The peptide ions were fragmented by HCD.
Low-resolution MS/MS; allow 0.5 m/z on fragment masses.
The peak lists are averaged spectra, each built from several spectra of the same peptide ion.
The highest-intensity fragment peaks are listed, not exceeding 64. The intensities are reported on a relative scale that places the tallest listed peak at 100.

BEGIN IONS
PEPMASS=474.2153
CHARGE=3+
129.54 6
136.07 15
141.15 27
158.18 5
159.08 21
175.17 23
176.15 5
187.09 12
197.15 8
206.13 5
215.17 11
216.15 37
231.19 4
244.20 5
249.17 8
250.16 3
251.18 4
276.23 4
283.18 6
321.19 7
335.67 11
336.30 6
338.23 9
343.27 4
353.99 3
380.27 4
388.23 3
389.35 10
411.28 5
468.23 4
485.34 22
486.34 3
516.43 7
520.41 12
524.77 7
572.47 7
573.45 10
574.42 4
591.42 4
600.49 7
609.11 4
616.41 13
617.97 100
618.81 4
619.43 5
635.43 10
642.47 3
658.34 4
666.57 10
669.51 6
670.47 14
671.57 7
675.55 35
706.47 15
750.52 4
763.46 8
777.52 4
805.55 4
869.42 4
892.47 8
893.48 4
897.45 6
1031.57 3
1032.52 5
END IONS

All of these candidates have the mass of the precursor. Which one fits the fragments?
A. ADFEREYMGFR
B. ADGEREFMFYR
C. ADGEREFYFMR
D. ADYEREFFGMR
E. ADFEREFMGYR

Option: B; peptide: ADGEREFMFYR. Matched ions (b and y): 5 for A, 14 for B, 11 for C, 5 for D and 6 for E.

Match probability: 99%
Fragment assignments: 136.07: imm(Y) | 158.18: y1-NH3 | 159.08: a2 | 175.17: y1 | 187.09: b2 | 216.15: a3 | 244.20: b3 | 338.23: y2 | 485.34: y3 | 486.34: y3 isotope | 524.77: y7++ | 616.41: y4 | 617.97: y9++ | 658.34: b6 | 666.57: y10-H2O++ | 675.55: y10++ | 763.46: y5 | 805.55: b7 | 892.47: y6 | 893.48: y6 isotope | 1031.57: y7-NH3